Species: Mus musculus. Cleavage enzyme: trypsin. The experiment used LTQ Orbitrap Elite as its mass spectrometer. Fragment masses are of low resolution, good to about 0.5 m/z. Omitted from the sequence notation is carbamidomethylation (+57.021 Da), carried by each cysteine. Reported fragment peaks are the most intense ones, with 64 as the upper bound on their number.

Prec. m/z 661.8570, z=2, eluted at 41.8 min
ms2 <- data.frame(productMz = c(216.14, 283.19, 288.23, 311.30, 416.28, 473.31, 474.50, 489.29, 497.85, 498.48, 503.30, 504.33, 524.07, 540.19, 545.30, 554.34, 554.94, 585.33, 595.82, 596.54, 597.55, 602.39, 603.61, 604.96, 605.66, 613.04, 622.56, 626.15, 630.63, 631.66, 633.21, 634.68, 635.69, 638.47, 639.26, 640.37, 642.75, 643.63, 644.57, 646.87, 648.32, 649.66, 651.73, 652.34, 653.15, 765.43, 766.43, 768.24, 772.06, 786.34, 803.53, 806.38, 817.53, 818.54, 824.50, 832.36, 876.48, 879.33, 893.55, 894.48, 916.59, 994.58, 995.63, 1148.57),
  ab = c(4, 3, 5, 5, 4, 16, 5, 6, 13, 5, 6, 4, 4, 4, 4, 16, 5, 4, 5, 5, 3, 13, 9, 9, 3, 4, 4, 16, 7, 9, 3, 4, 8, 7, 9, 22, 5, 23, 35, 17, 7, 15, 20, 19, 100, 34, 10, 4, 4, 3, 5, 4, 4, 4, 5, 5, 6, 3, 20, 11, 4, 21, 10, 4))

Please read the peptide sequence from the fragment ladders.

Given a precursor m/z of 661.8570 and a charge of 2+, the neutral mass equals 1321.699 Da.

From a start of water plus a proton (19.018), the y ions read from the C-terminal end:
y2 288.23: +269.21 = a gap that may be L/I + R (this step gives no order)
y3 416.28: +128.05 = K/Q
y4 473.31: +57.03 = G
y5 602.39: +129.08 = E
y6 765.43: +163.04 = Y
y7 893.55: +128.12 = K/Q
y8 994.58: +101.03 = T
How far from the last y ion to MH+? 328.13 = a gap (residues unknown)

b ions, from the N-terminus, starting at a proton (1.007):
b? 216.14: +215.13 = a gap that may be K/Q + S, or N + T (this step gives no order)
b? 1148.57: +932.43 = a gap (residues unknown)
From: last b ion; to: whole peptide (MH+ - H2O); difference: 156.13 = R

Across the two ladders, b 216.14 to the complement of y 994.58: 112.99 = L/I
Across the two ladders, b 1148.57 to the complement of y 288.23: 113.09 = L/I

The steps fix [gap 215.13]LT(K/Q)YEG(K/Q)LR, where a mass stands for residues that they leave open. Leu and Ile weigh the same, so both are written L.

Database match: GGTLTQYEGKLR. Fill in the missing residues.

Gap 215.13 -> GGT (215.091)
Calculated mass 1321.699 Da; observed 1321.699 Da.

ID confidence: 0.99
Fragment ions:
* 653.15 = precursor-H2O++
* 765.43 = y6
* 994.58 = y8
* 893.55 = y7
* 473.31 = y4
* 554.34 = y9++
* 602.39 = y5
* 497.85 = y8++
* 894.48 = y7 M+1
* 766.43 = y6 M+1
* 995.63 = y8 M+1
* 604.96 = y10++
* 876.48 = y7-NH3
* 288.23 = y2
* 474.50 = y4 M+1
* 832.36 = b8-H2O
* 311.30 = b4-H2O
* 416.28 = y3
* 585.33 = y5-NH3
* 1148.57 = b11
* 216.14 = b3